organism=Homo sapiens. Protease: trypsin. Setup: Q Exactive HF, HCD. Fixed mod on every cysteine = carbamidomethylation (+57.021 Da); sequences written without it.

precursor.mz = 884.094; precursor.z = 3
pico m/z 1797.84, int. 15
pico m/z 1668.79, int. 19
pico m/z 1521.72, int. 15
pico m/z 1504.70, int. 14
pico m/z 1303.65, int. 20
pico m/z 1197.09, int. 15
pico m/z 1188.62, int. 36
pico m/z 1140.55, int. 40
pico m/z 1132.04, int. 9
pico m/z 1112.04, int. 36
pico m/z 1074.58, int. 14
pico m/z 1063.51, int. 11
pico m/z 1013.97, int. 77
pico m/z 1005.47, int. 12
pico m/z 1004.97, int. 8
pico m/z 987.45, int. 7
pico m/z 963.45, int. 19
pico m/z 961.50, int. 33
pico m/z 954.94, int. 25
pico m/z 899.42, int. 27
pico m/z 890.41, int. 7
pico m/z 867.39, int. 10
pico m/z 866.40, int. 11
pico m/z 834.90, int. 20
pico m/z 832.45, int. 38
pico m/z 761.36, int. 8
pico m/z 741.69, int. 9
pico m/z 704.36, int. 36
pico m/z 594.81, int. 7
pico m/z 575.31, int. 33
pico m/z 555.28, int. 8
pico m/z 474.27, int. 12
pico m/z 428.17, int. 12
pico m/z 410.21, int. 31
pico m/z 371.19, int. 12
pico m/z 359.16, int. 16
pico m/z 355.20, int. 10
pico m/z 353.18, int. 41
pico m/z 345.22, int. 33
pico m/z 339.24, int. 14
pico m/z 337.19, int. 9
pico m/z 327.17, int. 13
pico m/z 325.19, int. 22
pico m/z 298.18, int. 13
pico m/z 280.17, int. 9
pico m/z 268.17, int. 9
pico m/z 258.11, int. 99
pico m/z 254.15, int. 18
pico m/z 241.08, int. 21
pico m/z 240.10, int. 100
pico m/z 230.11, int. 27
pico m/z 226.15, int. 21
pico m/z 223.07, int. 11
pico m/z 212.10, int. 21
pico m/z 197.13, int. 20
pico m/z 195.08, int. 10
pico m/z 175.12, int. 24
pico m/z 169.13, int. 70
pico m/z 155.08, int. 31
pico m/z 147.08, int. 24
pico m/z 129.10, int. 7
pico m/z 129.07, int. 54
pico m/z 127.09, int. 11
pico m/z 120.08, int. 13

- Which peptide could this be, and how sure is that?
  EQLGPVTQEFW(diox)DNLEKETEGLR
Conf.: 90%
Other contenders: none close

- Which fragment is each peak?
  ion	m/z
immonium F	120.08
internal-GP-CO	127.09
internal-GP	155.08
internal-PV-CO	169.13
y1+	175.12
internal-PV	197.13
a2+	230.11
b2-H2O+	240.10
b2-NH3+	241.08
internal-GPV	254.15
b2+	258.11
internal-LGP	268.17
internal-PVT-H2O	280.17
internal-PVT	298.18
y3+	345.22
b3-H2O+	353.18
internal-GPVT	355.20
internal-TQE	359.16
b3+	371.19
b4-H2O+	410.21
y4+	474.27
internal-PVTQE	555.28
y5+	575.31
y10++	594.81
y6+	704.36
y12++	761.36
y7+	832.45
y13++	834.90
y14-H2O++	890.41
y14++	899.42
y15-NH3++	954.94
y8+	961.50
y15++	963.45
y16-H2O++	1004.97
y16-NH3++	1005.47
y16++	1013.97
y17++	1063.51
y9+	1074.58
y18++	1112.04
y19-NH3++	1132.04
y19++	1140.55
y10+	1188.62
y20++	1197.09
y11+	1303.65
y12-NH3+	1504.70
y12+	1521.72
y13+	1668.79
y14+	1797.84

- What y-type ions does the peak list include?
  y1, y3, y4, y5, y6, y7, y8, y9, y10, y11, y12, y13, y14, y15, y16, y17, y18, y19 and y20.